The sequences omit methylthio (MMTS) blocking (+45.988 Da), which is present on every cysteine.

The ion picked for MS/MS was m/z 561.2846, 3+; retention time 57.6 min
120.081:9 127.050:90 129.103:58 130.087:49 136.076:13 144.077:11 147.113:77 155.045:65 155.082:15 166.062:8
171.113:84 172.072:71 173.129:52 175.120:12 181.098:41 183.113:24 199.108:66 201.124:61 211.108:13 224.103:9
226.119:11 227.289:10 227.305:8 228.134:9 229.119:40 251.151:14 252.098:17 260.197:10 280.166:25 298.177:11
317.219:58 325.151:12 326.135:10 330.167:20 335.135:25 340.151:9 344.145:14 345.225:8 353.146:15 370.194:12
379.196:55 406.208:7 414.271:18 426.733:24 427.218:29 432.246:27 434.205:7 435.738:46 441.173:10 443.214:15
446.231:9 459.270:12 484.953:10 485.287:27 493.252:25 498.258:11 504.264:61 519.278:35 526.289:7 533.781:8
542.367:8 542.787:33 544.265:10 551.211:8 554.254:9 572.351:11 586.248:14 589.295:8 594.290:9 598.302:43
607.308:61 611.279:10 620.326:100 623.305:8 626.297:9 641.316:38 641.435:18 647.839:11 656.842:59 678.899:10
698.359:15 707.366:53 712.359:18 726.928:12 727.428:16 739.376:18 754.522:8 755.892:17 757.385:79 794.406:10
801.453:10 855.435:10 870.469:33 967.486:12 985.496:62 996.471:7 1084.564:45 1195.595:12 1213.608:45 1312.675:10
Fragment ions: 129.103 [y1-18] | 130.087 [y1-17] | 144.077 [a2] | 147.113 [y1] | 155.045 [b2-17] | 171.113 [internal-GI] | 172.072 [b2] | 173.129 [internal-TV-28] | 181.098 [internal-PT-18] | 183.113 [internal-TV-18] | 199.108 [internal-PT] | 201.124 [internal-TV] | 211.108 [internal-VE-18] | 229.119 [internal-VE] | 251.151 [internal-IH] | 252.098 [b3-17] | 260.197 [y2] | 280.166 [internal-PTV-18] | 298.177 [internal-PTV] | 317.219 [y3] | 326.135 [internal-EVD-18] | 330.167 [internal-TVE] | 344.145 [internal-EVD] | 353.146 [b4-17] | 370.194 [y7-18^2] | 379.196 [y7^2] | 426.733 [y8-18^2] | 427.218 [internal-PTVE] | 432.246 [y4] | 435.738 [y8^2] | 441.173 [internal-HTSN(deam)] | 443.214 [internal-VEVD] | 493.252 [y9^2] | 504.264 [y14^3] | 519.278 [y5] | 526.289 [internal-PTVEV] | 533.781 [y10-18^2] | 542.787 [y10^2] | 598.302 [y11-18^2] | 607.308 [y11^2] | 620.326 [y6] | 641.316 [internal-PTVEVD] | 647.839 [y12-18^2] | 656.842 [y12^2] | 698.359 [y13-18^2] | 707.366 [y13^2] | 739.376 [y7-18] | 755.892 [y14^2] | 757.385 [y7] | 870.469 [y8] | 967.486 [y9-18] | 985.496 [y9] | 1084.564 [y10] | 1195.595 [y11-18] | 1213.608 [y11] | 1312.675 [y12]
Peptide: GNPTVEVDIHTSN(deam)GIK 99%
PTMs: deamidation on N13 | Molecular formula: C71H116N20O27 | Theoretical neutral mass: 1680.8319 Da | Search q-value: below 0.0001 | Measured neutral mass: 1680.832 Da

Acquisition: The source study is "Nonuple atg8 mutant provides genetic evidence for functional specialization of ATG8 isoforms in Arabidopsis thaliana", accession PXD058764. Material from Arabidopsis thaliana was analysed. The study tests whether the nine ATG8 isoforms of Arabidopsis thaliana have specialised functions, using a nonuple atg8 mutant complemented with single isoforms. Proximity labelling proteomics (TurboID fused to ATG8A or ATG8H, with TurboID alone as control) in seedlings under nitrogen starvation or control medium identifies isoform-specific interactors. The sample: strain: Col-0; material: seedlings, 7-day-old; extract: streptavidin pull-down of biotinylated proteins, on-bead trypsin digest. The protease used was trypsin. Instrument and fragmentation method: Orbitrap Exploris 480, HCD.